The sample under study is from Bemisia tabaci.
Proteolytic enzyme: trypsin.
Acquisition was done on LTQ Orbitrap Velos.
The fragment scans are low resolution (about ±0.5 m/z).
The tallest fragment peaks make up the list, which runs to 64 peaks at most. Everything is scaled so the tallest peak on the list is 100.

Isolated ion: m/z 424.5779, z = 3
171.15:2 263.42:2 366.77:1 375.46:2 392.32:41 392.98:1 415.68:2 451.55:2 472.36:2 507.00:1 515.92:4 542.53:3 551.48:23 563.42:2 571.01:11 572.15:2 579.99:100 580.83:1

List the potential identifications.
{"IGAEVYHNLKK": 0.90}

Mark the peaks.
y7++ at 451.55; y8++ at 515.92; y9++ at 551.48; y10++ at 579.99; y9-H2O++ at 542.53; y10-H2O++ at 571.01

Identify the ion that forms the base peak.
The peak at m/z 579.99 belongs to y10++, i.e. the last 10 residues (GAEVYHNLKK), charge 2+.

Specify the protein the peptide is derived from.
Enolase (BEMITA_LOCUS13484, A0A7S5HG60), residues 184 to 194.

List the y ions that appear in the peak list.
y7, y8, y9 and y10.